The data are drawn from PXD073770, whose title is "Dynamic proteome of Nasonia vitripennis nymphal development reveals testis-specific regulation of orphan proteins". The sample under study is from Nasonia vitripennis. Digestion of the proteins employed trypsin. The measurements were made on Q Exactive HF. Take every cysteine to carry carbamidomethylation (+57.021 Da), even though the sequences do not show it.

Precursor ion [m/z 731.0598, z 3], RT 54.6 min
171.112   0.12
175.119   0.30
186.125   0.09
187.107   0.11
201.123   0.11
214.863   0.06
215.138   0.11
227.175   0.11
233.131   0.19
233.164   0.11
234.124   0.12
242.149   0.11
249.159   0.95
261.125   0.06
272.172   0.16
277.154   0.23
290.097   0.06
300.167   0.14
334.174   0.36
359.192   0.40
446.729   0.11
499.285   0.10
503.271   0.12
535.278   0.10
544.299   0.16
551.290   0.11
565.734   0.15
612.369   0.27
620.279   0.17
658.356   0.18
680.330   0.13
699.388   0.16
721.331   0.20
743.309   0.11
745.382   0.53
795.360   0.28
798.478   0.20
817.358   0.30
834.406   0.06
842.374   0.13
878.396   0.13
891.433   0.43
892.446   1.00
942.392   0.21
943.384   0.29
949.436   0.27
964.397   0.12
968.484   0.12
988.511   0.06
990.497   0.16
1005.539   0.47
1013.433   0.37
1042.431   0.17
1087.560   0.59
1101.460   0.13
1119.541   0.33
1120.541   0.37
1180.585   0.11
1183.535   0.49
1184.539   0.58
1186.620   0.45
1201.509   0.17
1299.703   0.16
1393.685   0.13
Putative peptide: KQEIISVSSDVLFSNGKPDK (99%)
Chemical formula: C96H159N25O33; Calculated mass: 2190.1532 Da; Precursor mass error: +2.0 ppm; Matched intensity: 35%; Backbone bonds with an ion: 10 of 19; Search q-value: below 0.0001; From protein: Apolipophorins (100120378, A0A7M7G5E8); Position in protein: 910-929; Precursor neutral mass: 2190.158 Da; Residues whose order the peaks leave open: K1-I4, S6-V7, S8-D10, G16-K17, P18-K20
What each peak is: 359.192 y3 | 544.299 y5 | 658.356 y6 | 745.382 y7 | 892.446 y8 | 446.729 y8^2 | 1005.539 y9 | 503.271 y9^2 | 1393.685 y13 | 499.285 b4 | 612.369 b5 | 798.478 b7 | 1087.560 b10 | 1186.620 b11 | 1299.703 b12 | 988.511 y9-NH3 | 535.278 b10-H2O^2 | 290.097 int. SSD | 300.167 int. NGK
Likely interfering peptide: NHAEYQVCGAAVGLTGDICR/3 at m/z 731.01, with 175.119 y1 | 620.279 y5 | 721.331 y6 | 743.309 b6 | 834.406 y7 | 842.374 b7 | 891.433 y8 | 990.497 y9 | 1201.509 b11